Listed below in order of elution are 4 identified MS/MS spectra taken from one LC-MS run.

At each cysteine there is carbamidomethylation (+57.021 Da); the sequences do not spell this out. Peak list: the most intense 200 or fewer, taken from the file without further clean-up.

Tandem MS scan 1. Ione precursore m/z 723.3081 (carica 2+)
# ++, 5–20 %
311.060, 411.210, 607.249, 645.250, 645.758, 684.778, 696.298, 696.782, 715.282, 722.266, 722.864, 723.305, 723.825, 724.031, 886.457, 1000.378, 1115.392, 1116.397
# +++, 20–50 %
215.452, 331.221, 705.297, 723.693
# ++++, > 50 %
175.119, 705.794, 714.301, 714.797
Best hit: GRDYDDYDDRR, probable, 90%
Protein's organism: Frankia alni
Peaks accounted for: 175.119 [y1+] | 331.221 [y2+] | 607.249 [b5+] | 1115.392 [b9+] | 714.301 [precursor-H2O++] | 723.305 [precursor++] | 714.797 [precursor-H2O++ iso1] | 1116.397 [b9+ iso1]

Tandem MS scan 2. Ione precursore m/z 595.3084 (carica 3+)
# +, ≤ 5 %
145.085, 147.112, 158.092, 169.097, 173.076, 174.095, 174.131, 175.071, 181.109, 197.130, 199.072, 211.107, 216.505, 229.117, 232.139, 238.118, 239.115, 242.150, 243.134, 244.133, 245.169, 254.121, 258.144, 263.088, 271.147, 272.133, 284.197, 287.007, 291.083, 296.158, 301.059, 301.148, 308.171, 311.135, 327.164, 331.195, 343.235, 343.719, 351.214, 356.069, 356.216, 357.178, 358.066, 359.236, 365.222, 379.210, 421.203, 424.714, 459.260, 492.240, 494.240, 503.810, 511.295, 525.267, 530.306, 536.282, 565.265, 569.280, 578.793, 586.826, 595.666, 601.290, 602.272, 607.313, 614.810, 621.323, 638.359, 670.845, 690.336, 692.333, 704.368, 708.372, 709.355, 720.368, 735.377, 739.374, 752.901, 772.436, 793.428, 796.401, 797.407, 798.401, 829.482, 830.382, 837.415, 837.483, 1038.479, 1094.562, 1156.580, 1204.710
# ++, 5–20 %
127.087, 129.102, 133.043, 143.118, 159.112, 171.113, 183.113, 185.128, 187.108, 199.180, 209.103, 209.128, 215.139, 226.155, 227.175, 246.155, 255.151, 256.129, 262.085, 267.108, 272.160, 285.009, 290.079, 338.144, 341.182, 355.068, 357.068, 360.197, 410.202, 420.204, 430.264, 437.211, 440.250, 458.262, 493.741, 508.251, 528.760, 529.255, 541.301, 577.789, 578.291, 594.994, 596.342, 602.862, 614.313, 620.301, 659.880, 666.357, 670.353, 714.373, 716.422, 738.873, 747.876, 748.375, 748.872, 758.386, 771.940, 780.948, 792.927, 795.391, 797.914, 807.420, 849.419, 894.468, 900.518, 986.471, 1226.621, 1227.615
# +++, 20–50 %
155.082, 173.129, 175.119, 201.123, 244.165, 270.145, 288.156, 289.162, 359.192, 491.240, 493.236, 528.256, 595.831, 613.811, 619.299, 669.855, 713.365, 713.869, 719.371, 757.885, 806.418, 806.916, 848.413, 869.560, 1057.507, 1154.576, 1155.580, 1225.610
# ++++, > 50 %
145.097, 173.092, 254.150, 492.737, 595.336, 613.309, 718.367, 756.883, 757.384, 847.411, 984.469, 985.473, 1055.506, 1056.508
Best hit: ATVSSIAVAHEVQAMGGR, secure, 99%
Protein's organism: Frankia alni
Peaks accounted for: 175.119 [y1+] | 232.139 [y2+] | 289.162 [y3+] | 145.085 [y3++] | 420.204 [y4+] | 491.240 [y5+] | 619.299 [y6+] | 718.367 [y7+] | 847.411 [y8+] | 984.469 [y9+] | 492.737 [y9++] | 1055.506 [y10+] | 528.256 [y10++] | 1154.576 [y11+] | 577.789 [y11++] | 1225.610 [y12+] | 613.309 [y12++] | 669.855 [y13++] | 713.365 [y14++] | 756.883 [y15++] | 806.418 [y16++] | 173.092 [b2+] | 272.160 [b3+] | 359.192 [b4+] | 158.092 [y1-NH3+] | 272.133 [y3-NH3+] | 602.272 [y6-NH3+] | 830.382 [y8-NH3+] | 1038.479 [y10-NH3+] | 569.280 [y11-NH3++] | 704.368 [y14-H2O++] | 747.876 [y15-H2O++] | 155.082 [b2-H2O+] | 254.150 [b3-H2O+] | 341.182 [b4-H2O+] | 541.301 [b6-H2O+] | 145.097 [a2+] | 244.165 [a3+] | 143.118 [int(AV-CO)] | 159.112 [int(VS-CO)] | 169.097 [int(VS-H2O)] | 171.113 [int(AV)] | 173.129 [int(TV-CO)] | 175.071 [int(SS)] | 181.109 [int(AH-CO)] | 183.113 [int(TV-H2O)] | 185.128 [int(IA)] | 187.108 [int(VS)] | 201.123 [int(TV)] | 209.103 [int(AH)] | 211.107 [int(EV-H2O)] | 229.117 [int(EV)] | 239.115 [int(HE-CO)] | 242.150 [int(AVA)] | 267.108 [int(HE)] | 270.145 [int(TVS-H2O)] | 284.197 [int(IAV)] | 288.156 [int(TVS)] | 308.171 [int(VAH)] | 338.144 [int(AHE)] | 357.178 [int(EVQ)] | 379.210 [int(AVAH)] | 174.095 [b2+ iso1] | 174.131 [int(TV-CO) iso1] | 245.169 [a3+ iso1] | 255.151 [b3-H2O+ iso1] | 271.147 [int(TVS-H2O) iso1] | 360.197 [b4+ iso1] | 492.240 [y5+ iso1] | 493.236 [y9++ iso1] | 493.741 [y9++ iso2] | 494.240 [y9++ iso3] | 528.760 [y10++ iso1] | 578.291 [y11++ iso1] | 578.793 [y11++ iso2] | 613.811 [y12++ iso1] | 614.313 [y12++ iso2] | 614.810 [y12++ iso3] | 620.301 [y6+ iso1] | 670.353 [y13++ iso1] | 713.869 [y14++ iso1] | 714.373 [y14++ iso2] | 719.371 [y7+ iso1] | 720.368 [y7+ iso2] | 748.375 [y15-H2O++ iso1] | 748.872 [y15-H2O++ iso2] | 757.384 [y15++ iso1] | 757.885 [y15++ iso2] | 758.386 [y15++ iso3] | 806.916 [y16++ iso1] | 807.420 [y16++ iso2] | 848.413 [y8+ iso1] | 849.419 [y8+ iso2] | 985.473 [y9+ iso1] | 986.471 [y9+ iso2] | 1056.508 [y10+ iso1] | 1057.507 [y10+ iso2] | 1155.580 [y11+ iso1] | 1156.580 [y11+ iso2] | 1226.621 [y12+ iso1] | 1227.615 [y12+ iso2]

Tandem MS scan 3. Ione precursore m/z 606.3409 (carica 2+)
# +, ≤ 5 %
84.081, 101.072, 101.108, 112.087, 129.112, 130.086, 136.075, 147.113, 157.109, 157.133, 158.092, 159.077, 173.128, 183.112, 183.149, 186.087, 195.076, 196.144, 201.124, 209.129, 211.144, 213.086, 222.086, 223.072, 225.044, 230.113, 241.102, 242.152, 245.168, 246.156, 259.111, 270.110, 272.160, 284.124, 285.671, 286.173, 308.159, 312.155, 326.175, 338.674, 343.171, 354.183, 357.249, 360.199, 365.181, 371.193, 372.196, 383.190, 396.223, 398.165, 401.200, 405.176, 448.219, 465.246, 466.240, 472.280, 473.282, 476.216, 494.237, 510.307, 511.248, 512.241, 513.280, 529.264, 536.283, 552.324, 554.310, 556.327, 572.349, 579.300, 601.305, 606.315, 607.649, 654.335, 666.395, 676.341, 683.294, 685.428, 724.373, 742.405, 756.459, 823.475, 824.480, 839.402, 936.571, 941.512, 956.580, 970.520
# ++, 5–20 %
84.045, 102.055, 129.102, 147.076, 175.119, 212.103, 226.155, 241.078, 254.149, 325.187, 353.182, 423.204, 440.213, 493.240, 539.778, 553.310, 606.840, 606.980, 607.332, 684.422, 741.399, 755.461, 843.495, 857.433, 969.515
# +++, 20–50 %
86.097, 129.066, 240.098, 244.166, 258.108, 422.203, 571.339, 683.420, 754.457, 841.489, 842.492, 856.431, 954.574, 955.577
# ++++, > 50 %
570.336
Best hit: EQLSAIPLNAR, secure, 99%
Protein's organism: Frankia alni
Peaks accounted for: 175.119 [y1+] | 246.156 [y2+] | 360.199 [y3+] | 473.282 [y4+] | 570.336 [y5+] | 285.671 [y5++] | 683.420 [y6+] | 754.457 [y7+] | 841.489 [y8+] | 954.574 [y9+] | 258.108 [b2+] | 371.193 [b3+] | 529.264 [b5+] | 157.109 [y1-H2O+] | 158.092 [y1-NH3+] | 343.171 [y3-NH3+] | 553.310 [y5-NH3+] | 666.395 [y6-NH3+] | 823.475 [y8-H2O+] | 936.571 [y9-H2O+] | 240.098 [b2-H2O+] | 353.182 [b3-H2O+] | 440.213 [b4-H2O+] | 511.248 [b5-H2O+] | 102.055 [a1+] | 230.113 [a2+] | 159.077 [int(SA)] | 173.128 [int(LS-CO)] | 183.112 [int(LS-H2O)] | 183.149 [int(IP-CO)] | 186.087 [int(NA)] | 201.124 [int(LS)] | 211.144 [int(IP)] | 242.152 [int(QL)] | 254.149 [int(LSA-H2O)] | 272.160 [int(LSA)] | 325.187 [int(PLN)] | 396.223 [int(PLNA)] | 84.045 [E-H2O immonium] | 86.097 [L/I immonium] | 101.072 [Q immonium] | 112.087 [R-NH3 immonium] | 241.102 [b2-H2O+ iso1] | 259.111 [b2+ iso1] | 286.173 [y5++ iso1] | 354.183 [b3-H2O+ iso1] | 372.196 [b3+ iso1] | 554.310 [y5-NH3+ iso1] | 571.339 [y5+ iso1] | 684.422 [y6+ iso1] | 685.428 [y6+ iso2] | 755.461 [y7+ iso1] | 756.459 [y7+ iso2] | 842.492 [y8+ iso1] | 843.495 [y8+ iso2] | 955.577 [y9+ iso1] | 956.580 [y9+ iso2]
Likely co-fragmented peptide: RIVWADDLPK [z=2] - 147.113 [y1+] | 244.166 [y2+] | 357.249 [y3+] | 472.280 [y4+] | 741.399 [b6+] | 856.431 [b7+] | 969.515 [b8+]

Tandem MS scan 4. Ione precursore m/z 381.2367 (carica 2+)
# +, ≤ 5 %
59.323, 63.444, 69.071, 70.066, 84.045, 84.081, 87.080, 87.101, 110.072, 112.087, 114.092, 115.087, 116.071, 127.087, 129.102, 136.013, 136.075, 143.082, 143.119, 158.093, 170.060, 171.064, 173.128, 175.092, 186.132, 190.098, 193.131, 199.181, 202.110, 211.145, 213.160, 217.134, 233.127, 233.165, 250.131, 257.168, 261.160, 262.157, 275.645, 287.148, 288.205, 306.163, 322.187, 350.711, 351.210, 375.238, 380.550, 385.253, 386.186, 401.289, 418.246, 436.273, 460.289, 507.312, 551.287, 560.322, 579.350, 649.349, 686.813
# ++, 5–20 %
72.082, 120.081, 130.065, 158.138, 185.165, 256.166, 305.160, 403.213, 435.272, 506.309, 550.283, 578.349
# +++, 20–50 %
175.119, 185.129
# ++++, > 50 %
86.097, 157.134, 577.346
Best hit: AIAALFR, secure, 99%
Protein's organism: Frankia alni
Peaks accounted for: 175.119 [y1+] | 322.187 [y2+] | 435.272 [y3+] | 506.309 [y4+] | 577.346 [y5+] | 185.129 [b2+] | 256.166 [b3+] | 158.093 [y1-NH3+] | 305.160 [y2-NH3+] | 418.246 [y3-NH3+] | 560.322 [y5-NH3+] | 157.134 [a2+] | 115.087 [int(AA-CO)] | 143.082 [int(AA)] | 233.165 [int(LF-CO)] | 261.160 [int(LF)] | 86.097 [L/I immonium] | 112.087 [R-NH3 immonium] | 120.081 [F immonium] | 87.101 [L/I immonium iso1] | 158.138 [a2+ iso1] | 186.132 [b2+ iso1] | 257.168 [b3+ iso1] | 306.163 [y2-NH3+ iso1] | 436.273 [y3+ iso1] | 507.312 [y4+ iso1] | 578.349 [y5+ iso1] | 579.350 [y5+ iso2]

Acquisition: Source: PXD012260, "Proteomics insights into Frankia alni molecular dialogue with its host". The analysed material came from Frankia alni ACN14a. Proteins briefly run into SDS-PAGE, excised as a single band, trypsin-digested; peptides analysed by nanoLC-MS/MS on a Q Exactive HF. Recorded for this sample: strain: ACN14a. The digesting enzyme was trypsin.